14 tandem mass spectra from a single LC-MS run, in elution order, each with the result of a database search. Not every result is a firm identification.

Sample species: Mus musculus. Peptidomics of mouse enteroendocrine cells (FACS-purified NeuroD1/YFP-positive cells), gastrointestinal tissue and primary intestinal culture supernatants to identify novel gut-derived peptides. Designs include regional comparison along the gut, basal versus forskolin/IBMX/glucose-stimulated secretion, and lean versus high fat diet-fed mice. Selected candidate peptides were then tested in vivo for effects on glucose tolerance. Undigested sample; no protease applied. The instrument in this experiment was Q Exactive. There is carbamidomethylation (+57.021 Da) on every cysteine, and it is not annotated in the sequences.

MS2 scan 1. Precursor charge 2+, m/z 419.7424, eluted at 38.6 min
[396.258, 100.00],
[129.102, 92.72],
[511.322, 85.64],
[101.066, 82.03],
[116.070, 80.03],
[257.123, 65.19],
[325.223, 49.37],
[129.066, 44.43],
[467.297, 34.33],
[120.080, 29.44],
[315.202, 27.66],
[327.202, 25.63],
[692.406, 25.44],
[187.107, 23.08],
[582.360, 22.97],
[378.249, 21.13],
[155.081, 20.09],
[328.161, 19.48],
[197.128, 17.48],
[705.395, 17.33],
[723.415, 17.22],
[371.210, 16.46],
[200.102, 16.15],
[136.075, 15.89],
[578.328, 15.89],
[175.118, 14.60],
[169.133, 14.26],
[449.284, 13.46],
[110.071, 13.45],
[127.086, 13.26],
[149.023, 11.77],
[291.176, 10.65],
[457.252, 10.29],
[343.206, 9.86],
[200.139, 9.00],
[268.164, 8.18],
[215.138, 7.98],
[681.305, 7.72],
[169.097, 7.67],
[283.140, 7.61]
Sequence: GAQAPVKAP
Est. probability: 0.95
Calculated monoisotopic mass: 837.4709 Da | Backbone bonds with an ion: 6 of 8 | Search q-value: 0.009
Peak assignments:
  116.070 y1
  129.066 b2
  169.097 y2-H2O
  187.107 y2
  257.123 b3
  268.164 internal APV
  315.202 y3
  325.223 internal PVK
  328.161 b4
  396.258 y4-H2O
  511.322 y5
  582.360 y6
  723.415 b8

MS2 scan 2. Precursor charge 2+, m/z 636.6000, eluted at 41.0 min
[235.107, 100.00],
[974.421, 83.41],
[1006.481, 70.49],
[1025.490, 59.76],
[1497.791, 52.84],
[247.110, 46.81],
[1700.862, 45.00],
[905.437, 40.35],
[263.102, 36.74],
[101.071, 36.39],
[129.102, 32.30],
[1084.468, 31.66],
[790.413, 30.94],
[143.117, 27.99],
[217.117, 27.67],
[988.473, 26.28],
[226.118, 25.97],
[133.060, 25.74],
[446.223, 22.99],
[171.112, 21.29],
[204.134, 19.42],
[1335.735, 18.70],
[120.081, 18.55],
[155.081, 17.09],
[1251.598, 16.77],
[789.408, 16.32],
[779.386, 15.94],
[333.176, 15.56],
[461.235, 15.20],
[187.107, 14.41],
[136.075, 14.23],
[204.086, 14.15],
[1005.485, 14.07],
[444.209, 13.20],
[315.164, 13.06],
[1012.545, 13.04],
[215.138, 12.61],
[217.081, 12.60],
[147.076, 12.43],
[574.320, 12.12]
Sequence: no confident match

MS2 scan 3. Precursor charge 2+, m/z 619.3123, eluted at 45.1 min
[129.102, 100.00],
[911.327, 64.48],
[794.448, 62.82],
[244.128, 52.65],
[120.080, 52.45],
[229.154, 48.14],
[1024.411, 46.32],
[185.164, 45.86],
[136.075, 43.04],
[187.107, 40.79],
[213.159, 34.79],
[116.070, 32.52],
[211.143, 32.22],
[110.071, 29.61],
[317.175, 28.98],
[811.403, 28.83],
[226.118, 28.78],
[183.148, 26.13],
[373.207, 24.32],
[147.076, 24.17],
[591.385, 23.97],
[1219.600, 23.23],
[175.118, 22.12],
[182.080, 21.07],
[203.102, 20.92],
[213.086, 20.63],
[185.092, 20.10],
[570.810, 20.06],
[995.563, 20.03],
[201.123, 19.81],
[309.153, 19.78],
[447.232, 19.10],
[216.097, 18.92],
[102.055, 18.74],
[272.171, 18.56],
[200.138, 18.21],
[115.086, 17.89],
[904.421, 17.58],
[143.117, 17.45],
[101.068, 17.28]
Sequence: unknown

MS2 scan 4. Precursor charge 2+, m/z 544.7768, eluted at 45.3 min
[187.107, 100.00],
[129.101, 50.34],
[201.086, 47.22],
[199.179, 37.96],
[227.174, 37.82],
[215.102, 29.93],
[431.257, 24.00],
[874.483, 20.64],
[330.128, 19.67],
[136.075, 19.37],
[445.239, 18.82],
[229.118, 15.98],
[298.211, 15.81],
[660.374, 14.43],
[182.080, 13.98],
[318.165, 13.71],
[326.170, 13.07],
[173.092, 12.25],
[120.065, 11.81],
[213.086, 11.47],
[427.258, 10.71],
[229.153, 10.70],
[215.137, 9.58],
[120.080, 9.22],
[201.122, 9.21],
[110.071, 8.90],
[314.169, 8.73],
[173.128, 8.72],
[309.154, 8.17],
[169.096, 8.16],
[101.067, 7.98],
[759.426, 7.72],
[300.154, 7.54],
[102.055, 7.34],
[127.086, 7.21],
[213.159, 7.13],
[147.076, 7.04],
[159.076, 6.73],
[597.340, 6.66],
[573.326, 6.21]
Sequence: unidentified

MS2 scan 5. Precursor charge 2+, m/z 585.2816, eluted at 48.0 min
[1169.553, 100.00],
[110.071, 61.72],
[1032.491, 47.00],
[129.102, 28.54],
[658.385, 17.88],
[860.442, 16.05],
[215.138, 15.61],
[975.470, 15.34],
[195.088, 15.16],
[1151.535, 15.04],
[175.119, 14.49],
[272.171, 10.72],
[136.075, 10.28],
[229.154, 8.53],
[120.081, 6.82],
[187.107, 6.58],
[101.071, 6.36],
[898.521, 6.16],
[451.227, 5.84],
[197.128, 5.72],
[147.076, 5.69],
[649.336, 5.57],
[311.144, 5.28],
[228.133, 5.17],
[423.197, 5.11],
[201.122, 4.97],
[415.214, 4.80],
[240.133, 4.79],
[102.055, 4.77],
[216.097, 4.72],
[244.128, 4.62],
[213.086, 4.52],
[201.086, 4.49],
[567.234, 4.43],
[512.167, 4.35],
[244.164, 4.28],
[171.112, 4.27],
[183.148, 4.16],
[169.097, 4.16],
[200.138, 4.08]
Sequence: HGDSDLQLER
Est. probability: 0.98
Calculated monoisotopic mass: 1168.5473 Da | Backbone bonds with an ion: 5 of 9 | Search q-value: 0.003
Peak assignments:
  101.071 imm. Q
  102.055 imm. E
  110.071 imm. H
  175.119 y1
  195.088 b2
  512.167 b5
  658.385 y5
  860.442 y7
  975.470 y8
  1032.491 y9
  1169.553 parent

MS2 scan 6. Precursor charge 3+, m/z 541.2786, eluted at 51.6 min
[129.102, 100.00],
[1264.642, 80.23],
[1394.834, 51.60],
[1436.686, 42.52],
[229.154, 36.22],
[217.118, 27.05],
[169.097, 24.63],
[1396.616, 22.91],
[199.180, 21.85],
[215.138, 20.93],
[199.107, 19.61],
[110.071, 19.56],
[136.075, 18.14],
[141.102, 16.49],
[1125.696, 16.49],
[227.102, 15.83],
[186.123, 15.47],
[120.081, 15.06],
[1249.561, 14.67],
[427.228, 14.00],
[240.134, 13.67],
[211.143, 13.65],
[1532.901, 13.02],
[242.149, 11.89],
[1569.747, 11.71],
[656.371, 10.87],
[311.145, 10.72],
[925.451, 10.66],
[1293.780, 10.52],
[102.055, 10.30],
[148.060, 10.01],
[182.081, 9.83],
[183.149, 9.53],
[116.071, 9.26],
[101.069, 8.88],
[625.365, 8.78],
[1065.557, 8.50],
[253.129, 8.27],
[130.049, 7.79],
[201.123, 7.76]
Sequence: none found

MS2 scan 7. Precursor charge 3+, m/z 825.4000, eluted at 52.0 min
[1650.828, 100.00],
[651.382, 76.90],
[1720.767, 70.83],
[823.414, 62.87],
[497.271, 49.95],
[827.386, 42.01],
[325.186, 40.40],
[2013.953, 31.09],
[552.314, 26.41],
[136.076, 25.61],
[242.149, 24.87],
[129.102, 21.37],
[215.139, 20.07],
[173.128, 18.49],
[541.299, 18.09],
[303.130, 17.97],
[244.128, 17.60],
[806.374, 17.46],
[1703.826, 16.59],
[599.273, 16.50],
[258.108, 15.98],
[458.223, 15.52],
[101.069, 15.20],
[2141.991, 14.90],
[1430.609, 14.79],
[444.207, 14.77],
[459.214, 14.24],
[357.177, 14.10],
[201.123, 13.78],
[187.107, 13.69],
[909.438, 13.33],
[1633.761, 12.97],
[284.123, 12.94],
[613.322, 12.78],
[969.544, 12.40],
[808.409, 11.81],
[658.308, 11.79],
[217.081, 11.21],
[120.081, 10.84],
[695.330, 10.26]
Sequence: none found

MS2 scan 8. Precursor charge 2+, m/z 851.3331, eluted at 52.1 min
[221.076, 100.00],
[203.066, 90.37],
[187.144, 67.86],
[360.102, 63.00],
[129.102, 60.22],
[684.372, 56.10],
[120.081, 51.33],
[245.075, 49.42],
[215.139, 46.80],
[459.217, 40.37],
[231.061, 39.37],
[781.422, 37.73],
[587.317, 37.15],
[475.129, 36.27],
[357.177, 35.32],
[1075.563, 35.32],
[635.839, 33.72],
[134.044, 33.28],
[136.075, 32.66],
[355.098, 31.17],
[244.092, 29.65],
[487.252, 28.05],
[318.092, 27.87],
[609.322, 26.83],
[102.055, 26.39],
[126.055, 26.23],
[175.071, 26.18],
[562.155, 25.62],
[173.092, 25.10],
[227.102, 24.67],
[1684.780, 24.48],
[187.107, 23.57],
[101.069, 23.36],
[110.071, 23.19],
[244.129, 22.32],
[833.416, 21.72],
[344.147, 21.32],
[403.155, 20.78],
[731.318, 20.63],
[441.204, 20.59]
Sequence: TLSNAEDYLDDEDSD
Est. probability: 0.90
Calculated monoisotopic mass: 1700.6537 Da | Backbone bonds with an ion: 5 of 14 | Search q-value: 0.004
Peak assignments:
  102.055 imm. E
  134.044 y1
  136.075 imm. Y
  187.144 a2
  203.066 y2-H2O
  215.139 b2
  221.076 y2
  318.092 y3-H2O
  344.147 internal LDD
  360.102 internal DDE
  475.129 internal DDED
  487.252 b5
  562.155 y5-H2O
  731.318 b7

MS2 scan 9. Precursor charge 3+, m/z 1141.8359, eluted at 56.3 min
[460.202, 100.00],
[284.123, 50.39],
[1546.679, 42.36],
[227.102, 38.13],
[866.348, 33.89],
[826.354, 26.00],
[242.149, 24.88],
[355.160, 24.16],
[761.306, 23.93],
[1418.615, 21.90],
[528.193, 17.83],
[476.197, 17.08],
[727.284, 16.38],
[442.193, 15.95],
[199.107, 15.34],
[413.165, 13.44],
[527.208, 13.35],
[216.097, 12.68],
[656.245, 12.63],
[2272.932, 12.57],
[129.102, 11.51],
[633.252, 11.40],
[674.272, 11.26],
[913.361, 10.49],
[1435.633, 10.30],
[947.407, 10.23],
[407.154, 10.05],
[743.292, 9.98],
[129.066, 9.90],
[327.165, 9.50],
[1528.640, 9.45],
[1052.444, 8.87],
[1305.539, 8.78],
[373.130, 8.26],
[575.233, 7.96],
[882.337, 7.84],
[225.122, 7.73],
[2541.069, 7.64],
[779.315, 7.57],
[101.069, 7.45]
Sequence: unassigned

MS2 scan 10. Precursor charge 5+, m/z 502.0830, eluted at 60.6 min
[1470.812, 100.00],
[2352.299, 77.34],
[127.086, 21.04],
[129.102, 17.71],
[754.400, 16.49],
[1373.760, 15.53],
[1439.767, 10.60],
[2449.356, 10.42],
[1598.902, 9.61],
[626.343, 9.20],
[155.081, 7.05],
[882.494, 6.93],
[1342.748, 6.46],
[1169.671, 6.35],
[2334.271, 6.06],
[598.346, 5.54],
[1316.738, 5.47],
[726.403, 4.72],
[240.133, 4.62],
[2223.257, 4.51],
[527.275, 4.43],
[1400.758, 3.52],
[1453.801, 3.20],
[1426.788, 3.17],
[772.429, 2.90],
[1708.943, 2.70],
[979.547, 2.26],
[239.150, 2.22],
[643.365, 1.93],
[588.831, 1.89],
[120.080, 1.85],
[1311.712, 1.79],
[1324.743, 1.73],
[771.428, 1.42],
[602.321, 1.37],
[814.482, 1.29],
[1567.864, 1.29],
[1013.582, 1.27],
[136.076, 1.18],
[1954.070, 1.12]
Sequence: no peptide assigned

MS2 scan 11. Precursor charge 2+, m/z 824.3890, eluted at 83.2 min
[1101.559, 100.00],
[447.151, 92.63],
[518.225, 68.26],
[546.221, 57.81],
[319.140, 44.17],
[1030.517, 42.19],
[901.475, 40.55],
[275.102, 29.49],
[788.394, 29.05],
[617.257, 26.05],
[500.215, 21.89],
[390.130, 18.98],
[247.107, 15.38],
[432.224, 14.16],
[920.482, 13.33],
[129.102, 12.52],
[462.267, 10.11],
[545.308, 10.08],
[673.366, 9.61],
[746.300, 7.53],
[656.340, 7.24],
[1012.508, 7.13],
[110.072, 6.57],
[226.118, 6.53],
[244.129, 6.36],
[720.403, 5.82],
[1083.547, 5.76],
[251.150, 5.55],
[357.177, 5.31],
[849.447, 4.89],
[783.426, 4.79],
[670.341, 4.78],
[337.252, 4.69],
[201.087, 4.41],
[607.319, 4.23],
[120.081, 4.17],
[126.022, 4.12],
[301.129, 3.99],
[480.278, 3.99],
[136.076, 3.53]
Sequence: none found

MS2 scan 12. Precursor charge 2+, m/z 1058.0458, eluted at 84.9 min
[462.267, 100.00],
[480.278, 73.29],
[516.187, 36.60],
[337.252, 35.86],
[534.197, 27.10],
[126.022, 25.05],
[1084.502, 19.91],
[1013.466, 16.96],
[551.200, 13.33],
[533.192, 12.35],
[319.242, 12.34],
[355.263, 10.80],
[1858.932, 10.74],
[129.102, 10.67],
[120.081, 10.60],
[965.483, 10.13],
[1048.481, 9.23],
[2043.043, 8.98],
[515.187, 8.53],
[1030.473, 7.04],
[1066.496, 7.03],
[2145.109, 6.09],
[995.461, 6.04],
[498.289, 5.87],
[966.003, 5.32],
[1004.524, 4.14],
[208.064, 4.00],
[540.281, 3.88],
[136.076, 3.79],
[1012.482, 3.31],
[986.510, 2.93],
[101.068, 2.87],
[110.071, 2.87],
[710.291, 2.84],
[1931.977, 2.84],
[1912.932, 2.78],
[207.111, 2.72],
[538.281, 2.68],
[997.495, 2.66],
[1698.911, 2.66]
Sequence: unassigned

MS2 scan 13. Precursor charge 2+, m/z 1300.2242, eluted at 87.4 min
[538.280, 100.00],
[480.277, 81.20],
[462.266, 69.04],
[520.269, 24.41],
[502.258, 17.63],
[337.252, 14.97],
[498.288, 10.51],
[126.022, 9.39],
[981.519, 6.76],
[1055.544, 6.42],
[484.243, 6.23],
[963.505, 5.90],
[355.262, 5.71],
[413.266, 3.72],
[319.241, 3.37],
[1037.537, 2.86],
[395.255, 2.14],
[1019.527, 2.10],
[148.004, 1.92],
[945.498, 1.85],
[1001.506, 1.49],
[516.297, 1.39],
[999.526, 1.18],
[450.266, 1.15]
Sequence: no reliable match

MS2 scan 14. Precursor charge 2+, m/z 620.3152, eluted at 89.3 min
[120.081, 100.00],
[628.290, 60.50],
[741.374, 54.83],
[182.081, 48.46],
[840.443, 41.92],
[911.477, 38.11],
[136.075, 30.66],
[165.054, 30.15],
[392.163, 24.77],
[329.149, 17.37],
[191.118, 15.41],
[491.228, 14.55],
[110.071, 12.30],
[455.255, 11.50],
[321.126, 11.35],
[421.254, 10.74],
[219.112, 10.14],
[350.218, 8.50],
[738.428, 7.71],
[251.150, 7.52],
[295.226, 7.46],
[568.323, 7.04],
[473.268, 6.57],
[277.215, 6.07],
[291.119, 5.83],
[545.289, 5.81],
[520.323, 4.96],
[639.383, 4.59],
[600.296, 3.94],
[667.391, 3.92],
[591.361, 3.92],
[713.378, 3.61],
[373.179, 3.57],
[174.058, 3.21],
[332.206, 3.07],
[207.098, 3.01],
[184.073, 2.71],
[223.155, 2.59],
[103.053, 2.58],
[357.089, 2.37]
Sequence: (-17.03)-QTSVGAISLAFY
Est. probability: 0.60
Lower-ranked matches: another sequence or form [0.40]
Peak assignments:
  120.081 imm. F
  136.075 imm. Y
  182.081 y1
  191.118 internal AF-CO
  219.112 internal AF
  329.149 y2
  600.296 y5
  713.378 y6
  840.443 b9
  911.477 b10